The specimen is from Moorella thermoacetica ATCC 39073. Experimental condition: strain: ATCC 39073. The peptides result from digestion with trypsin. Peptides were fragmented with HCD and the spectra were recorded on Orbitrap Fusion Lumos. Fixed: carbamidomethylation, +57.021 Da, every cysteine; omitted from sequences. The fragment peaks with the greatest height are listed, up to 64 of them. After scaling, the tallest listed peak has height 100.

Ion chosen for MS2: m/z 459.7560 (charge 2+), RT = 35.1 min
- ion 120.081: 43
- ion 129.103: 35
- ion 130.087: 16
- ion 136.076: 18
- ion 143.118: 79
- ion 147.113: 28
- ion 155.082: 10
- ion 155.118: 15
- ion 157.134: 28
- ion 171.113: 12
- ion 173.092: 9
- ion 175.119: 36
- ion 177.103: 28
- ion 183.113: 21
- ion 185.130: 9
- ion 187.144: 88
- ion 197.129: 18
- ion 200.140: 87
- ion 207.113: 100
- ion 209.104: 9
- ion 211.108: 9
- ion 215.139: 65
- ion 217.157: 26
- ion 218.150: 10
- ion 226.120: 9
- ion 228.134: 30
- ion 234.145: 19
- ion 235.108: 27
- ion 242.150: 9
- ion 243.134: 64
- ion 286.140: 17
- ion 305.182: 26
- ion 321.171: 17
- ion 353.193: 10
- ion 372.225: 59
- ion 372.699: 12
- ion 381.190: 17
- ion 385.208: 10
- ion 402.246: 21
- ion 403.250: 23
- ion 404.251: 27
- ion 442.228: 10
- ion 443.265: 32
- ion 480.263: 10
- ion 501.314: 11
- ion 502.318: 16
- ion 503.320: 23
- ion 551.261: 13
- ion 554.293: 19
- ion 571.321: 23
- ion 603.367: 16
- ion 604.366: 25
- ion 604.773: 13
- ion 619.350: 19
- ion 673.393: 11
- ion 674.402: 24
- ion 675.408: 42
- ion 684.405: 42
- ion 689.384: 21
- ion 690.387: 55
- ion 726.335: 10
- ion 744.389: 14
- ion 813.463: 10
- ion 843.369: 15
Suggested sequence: SFLQAPGAK
Estimated confidence: confident, 99%
Other candidates: none
Chemical formula: C42H67N11O12 | Calculated monoisotopic mass: 917.4971 Da | Precursor error: +0.4 ppm | Share of listed intensity explained: 32% | Cleavages seen: 6 of 8 | Precursor neutral mass: 917.497 Da | Peptide ends: one end was not made by the enzyme | Order taken from the database: S1-F2, P6-G7
Ion assignments: 207.11 -> a2 | 200.14 -> y2-H2O | 372.23 -> y4 | 120.08 -> immonium F | 684.41 -> y7 | 129.10 -> y1-H2O | 443.27 -> y5 | 147.11 -> y1 | 235.11 -> b2 | 571.32 -> y6 | 554.29 -> y6-NH3 | 130.09 -> y1-NH3 | 218.15 -> y2 | 226.12 -> internal APG